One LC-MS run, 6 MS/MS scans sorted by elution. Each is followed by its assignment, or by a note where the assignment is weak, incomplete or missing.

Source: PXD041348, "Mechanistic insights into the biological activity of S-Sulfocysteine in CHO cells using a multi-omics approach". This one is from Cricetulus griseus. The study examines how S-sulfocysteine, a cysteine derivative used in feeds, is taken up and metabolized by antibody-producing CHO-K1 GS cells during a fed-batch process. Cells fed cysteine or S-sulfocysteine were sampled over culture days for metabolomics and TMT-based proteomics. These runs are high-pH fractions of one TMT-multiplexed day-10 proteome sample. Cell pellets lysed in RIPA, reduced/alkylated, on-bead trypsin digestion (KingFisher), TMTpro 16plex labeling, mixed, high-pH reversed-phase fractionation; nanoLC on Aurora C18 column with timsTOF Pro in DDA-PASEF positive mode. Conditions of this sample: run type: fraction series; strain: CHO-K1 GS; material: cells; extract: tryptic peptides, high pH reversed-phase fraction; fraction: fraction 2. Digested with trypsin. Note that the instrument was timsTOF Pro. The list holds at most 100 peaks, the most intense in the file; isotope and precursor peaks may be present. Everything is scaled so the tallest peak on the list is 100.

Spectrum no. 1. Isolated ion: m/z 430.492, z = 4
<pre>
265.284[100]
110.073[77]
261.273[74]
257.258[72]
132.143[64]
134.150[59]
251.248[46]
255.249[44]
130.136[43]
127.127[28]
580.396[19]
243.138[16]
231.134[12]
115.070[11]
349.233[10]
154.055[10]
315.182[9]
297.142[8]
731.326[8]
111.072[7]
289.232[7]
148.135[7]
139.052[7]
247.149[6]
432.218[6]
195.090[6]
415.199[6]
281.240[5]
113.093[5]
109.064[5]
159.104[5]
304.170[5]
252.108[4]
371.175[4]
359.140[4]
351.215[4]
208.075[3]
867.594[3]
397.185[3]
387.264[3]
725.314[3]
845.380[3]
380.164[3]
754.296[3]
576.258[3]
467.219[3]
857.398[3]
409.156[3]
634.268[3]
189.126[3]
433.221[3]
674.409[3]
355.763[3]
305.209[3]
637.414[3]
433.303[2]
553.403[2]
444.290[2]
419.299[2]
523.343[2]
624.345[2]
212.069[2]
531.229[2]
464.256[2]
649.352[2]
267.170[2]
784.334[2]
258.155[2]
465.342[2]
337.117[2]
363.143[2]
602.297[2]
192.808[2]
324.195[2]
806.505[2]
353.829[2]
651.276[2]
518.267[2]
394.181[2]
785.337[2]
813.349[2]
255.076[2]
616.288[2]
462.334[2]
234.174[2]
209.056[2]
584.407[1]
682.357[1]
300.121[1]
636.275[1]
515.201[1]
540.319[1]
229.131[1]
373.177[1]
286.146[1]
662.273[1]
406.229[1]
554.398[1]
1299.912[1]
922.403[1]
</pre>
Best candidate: (tmtpro)-K(tmtpro)HGGPSDQER - 0.90
Bond coverage: 4 of 9
Species: Cricetulus griseus
Measured neutral mass: 1717.939 Da
Order taken from the database: K1-H2, S6-D7, Q8-R10
Fragment matches:
- 432.218: y3
- 634.268: y5
- 731.326: y6
- 845.380: y8
- 286.146: y2-18
- 415.199: y3-17
- 110.073: H immonium
- 127.127: reporter
- 130.136: reporter
- 132.143: reporter
- 134.150: reporter
- 433.221: y3 13C

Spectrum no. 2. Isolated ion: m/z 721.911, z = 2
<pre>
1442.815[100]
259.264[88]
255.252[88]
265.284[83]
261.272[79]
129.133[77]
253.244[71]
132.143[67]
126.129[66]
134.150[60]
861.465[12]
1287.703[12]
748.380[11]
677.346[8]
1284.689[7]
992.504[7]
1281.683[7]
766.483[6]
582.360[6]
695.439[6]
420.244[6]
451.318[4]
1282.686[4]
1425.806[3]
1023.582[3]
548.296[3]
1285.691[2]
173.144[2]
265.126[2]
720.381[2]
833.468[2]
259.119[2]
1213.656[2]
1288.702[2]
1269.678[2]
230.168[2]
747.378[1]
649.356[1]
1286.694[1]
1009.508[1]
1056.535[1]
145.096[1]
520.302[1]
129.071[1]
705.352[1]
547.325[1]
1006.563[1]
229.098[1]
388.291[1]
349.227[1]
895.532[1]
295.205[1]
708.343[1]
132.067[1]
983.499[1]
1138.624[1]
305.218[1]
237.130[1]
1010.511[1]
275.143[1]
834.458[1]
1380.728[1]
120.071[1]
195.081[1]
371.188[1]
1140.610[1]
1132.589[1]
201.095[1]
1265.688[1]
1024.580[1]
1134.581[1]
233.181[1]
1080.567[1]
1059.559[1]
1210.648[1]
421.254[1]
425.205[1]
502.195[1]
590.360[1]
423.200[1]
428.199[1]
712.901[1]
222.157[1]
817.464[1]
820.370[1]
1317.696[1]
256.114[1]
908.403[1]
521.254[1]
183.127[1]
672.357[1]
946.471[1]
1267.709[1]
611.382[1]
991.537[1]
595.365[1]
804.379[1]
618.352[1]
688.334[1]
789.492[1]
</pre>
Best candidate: (tmtpro)-DQEALMK(tmtpro) - 0.90
Bond coverage: 6 of 6
Species: Cricetulus griseus
Measured neutral mass: 1441.807 Da
Order taken from the database: none
Fragment matches:
- 451.318: y1
- 582.360: y2
- 695.439: y3
- 766.483: y4
- 895.532: y5
- 1023.582: y6
- 420.244: b1
- 548.296: b2
- 677.346: b3
- 748.380: b4
- 861.465: b5
- 992.504: b6
- 1006.563: y6-17
- 520.302: a2
- 649.356: a3
- 720.381: a4
- 833.468: a5
- 712.901: parent-18^2
- 1442.815: parent
- 126.129: reporter
- 129.133: reporter
- 132.143: reporter
- 134.150: reporter
- 1024.580: y6 13C

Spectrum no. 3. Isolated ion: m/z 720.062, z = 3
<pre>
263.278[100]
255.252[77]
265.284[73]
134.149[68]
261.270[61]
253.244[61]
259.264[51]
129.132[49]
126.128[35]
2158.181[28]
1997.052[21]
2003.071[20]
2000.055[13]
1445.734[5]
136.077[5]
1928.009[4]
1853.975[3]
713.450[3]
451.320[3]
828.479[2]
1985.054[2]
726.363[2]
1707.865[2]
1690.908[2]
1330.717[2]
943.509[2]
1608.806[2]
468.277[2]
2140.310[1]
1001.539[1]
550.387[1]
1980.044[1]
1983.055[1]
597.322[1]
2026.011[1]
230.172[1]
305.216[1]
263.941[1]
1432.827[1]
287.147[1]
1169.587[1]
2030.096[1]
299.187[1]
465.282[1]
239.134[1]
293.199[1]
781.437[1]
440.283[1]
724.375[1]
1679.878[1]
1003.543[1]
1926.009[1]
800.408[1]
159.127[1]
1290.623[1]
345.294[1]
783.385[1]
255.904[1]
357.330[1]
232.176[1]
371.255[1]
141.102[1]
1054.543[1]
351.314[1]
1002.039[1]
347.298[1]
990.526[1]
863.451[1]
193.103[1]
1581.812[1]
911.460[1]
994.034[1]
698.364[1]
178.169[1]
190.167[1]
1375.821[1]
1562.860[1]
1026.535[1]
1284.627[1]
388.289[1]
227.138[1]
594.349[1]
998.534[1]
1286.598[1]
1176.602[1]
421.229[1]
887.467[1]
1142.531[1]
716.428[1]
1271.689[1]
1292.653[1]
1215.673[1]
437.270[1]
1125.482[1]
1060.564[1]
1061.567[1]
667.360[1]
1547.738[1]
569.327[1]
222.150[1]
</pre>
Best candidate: (tmtpro)-YEEGK(tmtpro)DDYVK(tmtpro) - 0.90
Bond coverage: 9 of 9
Measured neutral mass: 2157.164 Da
Order taken from the database: none
Fragment matches:
- 451.320: y1
- 550.387: y2
- 713.450: y3
- 828.479: y4
- 943.509: y5
- 1375.821: y6
- 1432.827: y7
- 781.437: y8^2
- 1690.908: y9
- 468.277: b1
- 597.322: b2
- 726.363: b3
- 783.385: b4
- 1215.673: b5
- 1330.717: b6
- 1445.734: b7
- 1608.806: b8
- 1707.865: b9
- 440.283: a1
- 569.327: a2
- 698.364: a3
- 1679.878: a9
- 2158.181: parent
- 136.077: Y immonium
- 305.216: whole tag
- 126.128: reporter
- 129.132: reporter
- 134.149: reporter

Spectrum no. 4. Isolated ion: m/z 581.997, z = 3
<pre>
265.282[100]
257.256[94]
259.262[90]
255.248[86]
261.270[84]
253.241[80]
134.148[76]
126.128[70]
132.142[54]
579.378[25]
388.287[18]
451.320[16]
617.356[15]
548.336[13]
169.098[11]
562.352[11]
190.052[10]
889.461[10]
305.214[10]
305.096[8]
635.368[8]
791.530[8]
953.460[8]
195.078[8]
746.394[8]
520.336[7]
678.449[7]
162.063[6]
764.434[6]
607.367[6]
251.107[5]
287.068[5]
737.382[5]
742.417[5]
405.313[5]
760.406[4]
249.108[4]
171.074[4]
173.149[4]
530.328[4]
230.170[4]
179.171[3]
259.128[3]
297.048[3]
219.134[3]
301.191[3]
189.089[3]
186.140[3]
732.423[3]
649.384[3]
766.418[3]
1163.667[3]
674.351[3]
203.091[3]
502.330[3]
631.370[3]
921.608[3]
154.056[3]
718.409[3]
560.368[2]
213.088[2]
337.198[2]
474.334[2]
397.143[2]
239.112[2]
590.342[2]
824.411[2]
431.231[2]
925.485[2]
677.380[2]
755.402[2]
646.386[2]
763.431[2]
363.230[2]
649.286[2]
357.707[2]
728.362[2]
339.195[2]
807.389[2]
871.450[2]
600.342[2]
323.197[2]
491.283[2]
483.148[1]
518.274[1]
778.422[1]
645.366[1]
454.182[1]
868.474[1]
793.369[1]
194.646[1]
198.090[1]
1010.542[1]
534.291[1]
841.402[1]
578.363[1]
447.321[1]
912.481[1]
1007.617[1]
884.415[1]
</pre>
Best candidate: (ac)-M(ox)DK(tmtpro)SELVQK(tmtpro) - 0.90
Bond coverage: 7 of 8
Measured neutral mass: 1742.969 Da
Order taken from the database: D2-K3
Fragment matches:
- 451.320: y1
- 579.378: y2
- 678.449: y3
- 791.530: y4
- 1007.617: y6
- 190.052: b1
- 737.382: b3
- 824.411: b4
- 953.460: b5
- 562.352: y2-17
- 287.068: b2-18
- 807.389: b4-17
- 889.461: b5-64
- 305.214: whole tag
- 126.128: reporter
- 132.142: reporter
- 134.148: reporter

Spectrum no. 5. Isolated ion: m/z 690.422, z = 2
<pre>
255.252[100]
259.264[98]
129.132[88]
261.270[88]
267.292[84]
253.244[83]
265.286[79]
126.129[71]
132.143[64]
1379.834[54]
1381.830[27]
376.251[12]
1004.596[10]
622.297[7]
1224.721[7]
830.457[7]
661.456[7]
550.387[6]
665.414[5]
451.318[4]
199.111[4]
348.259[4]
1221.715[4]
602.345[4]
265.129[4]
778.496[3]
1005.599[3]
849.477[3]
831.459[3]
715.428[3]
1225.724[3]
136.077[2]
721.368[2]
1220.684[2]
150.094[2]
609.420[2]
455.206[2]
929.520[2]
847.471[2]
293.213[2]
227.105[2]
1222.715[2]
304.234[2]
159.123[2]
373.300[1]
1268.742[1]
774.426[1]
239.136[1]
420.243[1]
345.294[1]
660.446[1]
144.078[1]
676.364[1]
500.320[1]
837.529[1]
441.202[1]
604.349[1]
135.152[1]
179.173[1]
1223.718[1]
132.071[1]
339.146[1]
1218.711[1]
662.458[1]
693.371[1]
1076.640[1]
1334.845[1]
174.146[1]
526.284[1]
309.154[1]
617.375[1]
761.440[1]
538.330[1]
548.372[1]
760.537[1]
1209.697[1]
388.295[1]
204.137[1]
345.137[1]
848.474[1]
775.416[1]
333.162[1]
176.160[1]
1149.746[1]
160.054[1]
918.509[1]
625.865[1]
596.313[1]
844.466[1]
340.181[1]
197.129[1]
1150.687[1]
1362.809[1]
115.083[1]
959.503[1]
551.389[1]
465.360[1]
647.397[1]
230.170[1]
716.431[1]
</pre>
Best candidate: (tmtpro)-APELDVK(tmtpro) - 0.90
Bond coverage: 5 of 6
Species: Cricetulus griseus
Measured neutral mass: 1378.829 Da
Order taken from the database: P2-E3
Fragment matches:
- 451.318: y1
- 550.387: y2
- 665.414: y3
- 778.496: y4
- 1004.596: y6
- 376.251: b1
- 602.345: b3
- 715.428: b4
- 830.457: b5
- 929.520: b6
- 647.397: y3-18
- 348.259: a1
- 1379.834: parent
- 126.129: reporter
- 129.132: reporter
- 132.143: reporter
- 135.152: reporter
- 551.389: y2 13C
- 716.431: b4 13C
- 831.459: b5 13C
- 1005.599: y6 13C

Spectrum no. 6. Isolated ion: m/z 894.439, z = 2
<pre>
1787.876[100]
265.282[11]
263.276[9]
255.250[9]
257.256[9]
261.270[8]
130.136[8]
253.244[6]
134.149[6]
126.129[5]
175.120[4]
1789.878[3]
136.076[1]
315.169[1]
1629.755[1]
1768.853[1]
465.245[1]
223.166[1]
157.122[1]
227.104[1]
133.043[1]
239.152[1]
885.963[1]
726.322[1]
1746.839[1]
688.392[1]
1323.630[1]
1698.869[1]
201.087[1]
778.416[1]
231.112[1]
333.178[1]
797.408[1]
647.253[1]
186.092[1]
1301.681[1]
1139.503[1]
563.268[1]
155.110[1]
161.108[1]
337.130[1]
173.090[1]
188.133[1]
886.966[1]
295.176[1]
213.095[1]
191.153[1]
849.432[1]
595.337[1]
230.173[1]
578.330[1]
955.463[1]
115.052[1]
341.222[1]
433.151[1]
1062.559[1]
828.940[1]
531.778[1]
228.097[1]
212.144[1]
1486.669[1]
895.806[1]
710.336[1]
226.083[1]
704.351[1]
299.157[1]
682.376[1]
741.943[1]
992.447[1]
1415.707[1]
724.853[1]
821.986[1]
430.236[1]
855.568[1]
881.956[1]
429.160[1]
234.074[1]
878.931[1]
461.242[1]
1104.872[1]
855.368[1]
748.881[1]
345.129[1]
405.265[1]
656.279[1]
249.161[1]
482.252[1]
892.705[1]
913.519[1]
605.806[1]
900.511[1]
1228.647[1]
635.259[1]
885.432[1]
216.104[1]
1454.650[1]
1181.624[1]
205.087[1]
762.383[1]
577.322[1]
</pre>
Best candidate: (tmtpro)-C(cam)LAENAVYLC(cam)DR - 0.60
Measured neutral mass: 1786.863 Da
Fragment matches:
- 175.120: y1
- 563.268: y4
- 726.322: y5
- 1139.503: y9
- 1323.630: y11
- 465.245: b1
- 578.330: b2
- 778.416: b4
- 1062.559: b7
- 433.151: y3-17
- 992.447: y8-18
- 885.432: parent-18^2
- 1787.876: parent
- 133.043: C(cam) immonium
- 136.076: Y immonium
- 126.129: reporter
- 130.136: reporter
- 134.149: reporter